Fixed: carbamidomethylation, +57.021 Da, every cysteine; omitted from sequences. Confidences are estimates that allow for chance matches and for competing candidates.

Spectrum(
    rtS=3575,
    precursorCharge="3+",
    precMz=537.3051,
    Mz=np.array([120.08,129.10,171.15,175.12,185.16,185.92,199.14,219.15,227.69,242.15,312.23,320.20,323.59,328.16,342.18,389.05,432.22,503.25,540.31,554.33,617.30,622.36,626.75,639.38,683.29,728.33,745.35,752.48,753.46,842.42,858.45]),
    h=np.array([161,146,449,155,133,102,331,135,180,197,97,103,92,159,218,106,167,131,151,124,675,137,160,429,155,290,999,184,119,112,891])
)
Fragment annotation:
175.12  y1 +R
432.22  y3 +QE
503.25  y4 +A
617.30  y5 +N
745.35  y6 +Q
858.45  y7 +L
199.14  b2 +VV
312.23  b3 +L
639.38  b6 +VNN
752.48  b7 +I
728.33  y6-NH3
622.36  b6-NH3
171.15  a2
242.15  int LQ
328.16  int VNN
342.18  int NNI
Sequence: VVLVNNILQNAQER
Conf.: 0.99
Next best: none close
Mods: none | Elemental formula: C69H120N22O22 | Calculated monoisotopic mass: 1608.8948 Da | Error: -0.8 ppm | Backbone bonds with an ion: 9 of 13 | From protein: SNARE-associated protein Snapin (SNAPIN, O95295) | Stretches of unproven order: V4-N6, Q12-E13

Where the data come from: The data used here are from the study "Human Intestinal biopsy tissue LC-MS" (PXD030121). The biological source of the sample is Homo sapiens. The protein sample was treated with trypsin for digestion. MS instrument: Orbitrap Exploris 480 | fragmentation: HCD.